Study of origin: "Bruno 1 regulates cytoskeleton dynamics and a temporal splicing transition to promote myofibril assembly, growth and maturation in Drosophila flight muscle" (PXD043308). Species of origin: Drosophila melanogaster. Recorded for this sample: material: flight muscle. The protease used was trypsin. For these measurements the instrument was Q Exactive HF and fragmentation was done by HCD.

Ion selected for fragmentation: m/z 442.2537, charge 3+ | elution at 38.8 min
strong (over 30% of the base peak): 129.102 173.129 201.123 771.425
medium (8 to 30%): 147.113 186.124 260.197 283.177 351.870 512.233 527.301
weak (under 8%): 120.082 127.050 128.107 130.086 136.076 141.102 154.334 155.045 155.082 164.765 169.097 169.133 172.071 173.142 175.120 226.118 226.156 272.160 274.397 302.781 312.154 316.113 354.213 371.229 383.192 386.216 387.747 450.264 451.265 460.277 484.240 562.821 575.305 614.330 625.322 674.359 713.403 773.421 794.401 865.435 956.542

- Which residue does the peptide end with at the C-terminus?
  Lysine (K).

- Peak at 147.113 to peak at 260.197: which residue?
  The observed gap, 113.084, agrees with the residue mass of leucine or isoleucine (L/I), 113.084.

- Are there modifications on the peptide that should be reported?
  No modifications to list.

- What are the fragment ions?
  147.113 y1 +K
260.197 y2 +I
460.277 y4 +AE
575.305 y5 +D
771.425 y7 +PV
386.216 y7^2+
450.264 y8^2+ +K
956.542 y9 +G
527.301 y10^2+ +P
351.870 y10^3+
562.821 y11^2+ +A
201.123 b2 +SL
272.160 b3 +A
129.102 y1-H2O
130.086 y1-NH3
371.229 y3-H2O
173.129 a2
141.102 int. AP-CO
155.082 int. PG
169.097 int. AP
186.124 int. GK
226.118 int. APG
226.156 int. KP
283.177 int. PGK
312.154 int. PVD
316.113 int. DAE
354.213 int. APGK
383.192 int. PVDA
512.233 int. PVDAE
625.322 int. PVDAEI

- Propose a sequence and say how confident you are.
  SLAPGKPVDAEIK
Certainty: 99%